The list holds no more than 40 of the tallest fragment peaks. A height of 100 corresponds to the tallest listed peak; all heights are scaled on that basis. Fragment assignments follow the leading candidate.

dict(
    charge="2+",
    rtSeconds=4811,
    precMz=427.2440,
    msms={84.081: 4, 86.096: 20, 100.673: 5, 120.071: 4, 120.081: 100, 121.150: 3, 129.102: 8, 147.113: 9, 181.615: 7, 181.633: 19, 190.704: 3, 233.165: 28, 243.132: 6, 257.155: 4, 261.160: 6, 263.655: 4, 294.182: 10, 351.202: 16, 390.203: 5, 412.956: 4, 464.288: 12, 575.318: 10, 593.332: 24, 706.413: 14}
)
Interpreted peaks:
- 84.081: K-NH3 immonium
- 86.096: L/I immonium
- 120.081: F immonium
- 129.102: y1-H2O
- 147.113: y1
- 233.165: a2
- 243.132: internal-LE
- 261.160: b2
- 294.182: y2
- 351.202: y3
- 390.203: b3
- 464.288: y4
- 575.318: y5-H2O
- 593.332: y5
- 706.413: y6
Proposed sequence: FLELGFK - almost certain, 99%
Chemical formula: C43H64N8O10; Precursor mass error: -1.3 ppm; Intensity explained: 84%; Bonds covered: 6 of 6; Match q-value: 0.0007; Neutral mass: 852.473 Da; Specificity: one end was not made by the enzyme; Order not shown by the fragments: none

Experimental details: The specimen is from Arabidopsis thaliana. The sample: genotype: DCS2 overexpression (YFP tag); treatment: immunoprecipitation bait DCS2 (YFP tag). Cleaved with trypsin. Acquisition: HCD on Orbitrap Fusion.